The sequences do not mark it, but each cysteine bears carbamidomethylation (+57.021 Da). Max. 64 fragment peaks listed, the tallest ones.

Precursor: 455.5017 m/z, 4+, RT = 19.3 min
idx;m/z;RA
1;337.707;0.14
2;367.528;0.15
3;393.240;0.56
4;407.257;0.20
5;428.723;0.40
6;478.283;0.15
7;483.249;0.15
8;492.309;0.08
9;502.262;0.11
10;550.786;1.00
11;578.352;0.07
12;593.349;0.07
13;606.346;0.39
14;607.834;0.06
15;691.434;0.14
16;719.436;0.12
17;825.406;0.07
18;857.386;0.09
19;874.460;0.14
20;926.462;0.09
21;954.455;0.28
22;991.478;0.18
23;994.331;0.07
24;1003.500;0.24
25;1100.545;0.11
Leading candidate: LRHAQLPEEARELEK (confidence 0.90)
PTMs: none; Molecular formula: C78H131N25O25; Monoisotopic mass: 1817.9748 Da; Mass error: +1.6 ppm; Share of listed intensity explained: 64%; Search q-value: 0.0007; Observed mass: 1817.978 Da; Order not shown by the fragments: L1-H3, E9-K15
Annotation:
m/z 367.528: y9³⁺
m/z 407.257: b3
m/z 428.723: y7-H2O²⁺
m/z 478.283: b4
m/z 502.262: y8²⁺
m/z 550.786: y9²⁺
m/z 578.352: a5
m/z 606.346: b5
m/z 691.434: a6
m/z 719.436: b6
m/z 874.460: y7
m/z 1003.500: y8
m/z 1100.545: y9

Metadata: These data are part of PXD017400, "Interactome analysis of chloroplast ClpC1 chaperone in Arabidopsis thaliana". The sample was prepared from Arabidopsis thaliana. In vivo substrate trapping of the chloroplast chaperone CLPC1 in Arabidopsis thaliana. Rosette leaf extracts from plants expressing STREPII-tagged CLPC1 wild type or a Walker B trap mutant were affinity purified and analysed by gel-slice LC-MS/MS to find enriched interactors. The enzyme used for digestion was trypsin. Run on Q Exactive.